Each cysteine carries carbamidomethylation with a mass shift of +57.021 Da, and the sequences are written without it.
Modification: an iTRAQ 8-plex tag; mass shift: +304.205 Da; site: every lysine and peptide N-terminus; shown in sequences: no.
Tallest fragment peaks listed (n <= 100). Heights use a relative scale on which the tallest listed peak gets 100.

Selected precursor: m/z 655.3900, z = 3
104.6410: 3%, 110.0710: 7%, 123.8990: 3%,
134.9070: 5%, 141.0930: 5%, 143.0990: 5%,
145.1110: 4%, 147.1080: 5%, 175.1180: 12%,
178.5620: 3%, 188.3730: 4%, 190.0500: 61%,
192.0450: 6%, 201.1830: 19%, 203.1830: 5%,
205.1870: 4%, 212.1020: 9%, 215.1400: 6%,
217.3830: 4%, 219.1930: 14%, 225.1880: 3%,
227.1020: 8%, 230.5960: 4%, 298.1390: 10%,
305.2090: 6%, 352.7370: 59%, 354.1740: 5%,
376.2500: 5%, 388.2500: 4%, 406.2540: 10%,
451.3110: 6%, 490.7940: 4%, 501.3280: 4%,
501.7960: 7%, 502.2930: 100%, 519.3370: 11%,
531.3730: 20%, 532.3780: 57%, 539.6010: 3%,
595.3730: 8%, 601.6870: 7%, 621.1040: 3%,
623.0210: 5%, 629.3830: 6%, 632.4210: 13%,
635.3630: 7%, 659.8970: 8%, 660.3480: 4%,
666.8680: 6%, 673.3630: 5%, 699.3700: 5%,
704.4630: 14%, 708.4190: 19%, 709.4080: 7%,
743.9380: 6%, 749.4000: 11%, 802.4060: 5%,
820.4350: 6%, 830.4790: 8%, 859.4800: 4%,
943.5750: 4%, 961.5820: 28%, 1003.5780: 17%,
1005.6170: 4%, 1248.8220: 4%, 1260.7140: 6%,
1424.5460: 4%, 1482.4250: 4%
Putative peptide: TLLTLDPSDPKR (99%)
Modifications: only the fixed ones | Error: -4.2 ppm | Intensity explained: 38% | Cleavages seen: 6 of 11 | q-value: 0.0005 | Source protein: Small ribosomal subunit protein uS4 N-terminal domain-containing protein (PTTT1_LOCUS29513, A0A8J9X856) | Position in protein: 50-61 | Protein's organism: Phaeodactylum tricornutum | Measured neutral mass: 1963.148 Da
Ion assignments: y1+ = 175.12; y3+ = 704.46; y3++ = 352.74; y6+ = 1003.58; y6++ = 502.29; y9++ = 666.87; b1+ = 406.25; b2+ = 519.34; b3+ = 632.42; b6+ = 961.58; b2-H2O+ = 501.33; b6-H2O+ = 943.58; cleaved tag = 305.21

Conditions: Organism: Phaeodactylum tricornutum. Recorded for this sample: material: cells. Enzymatic digestion was performed using trypsin. Analysis was carried out on LTQ Orbitrap Velos.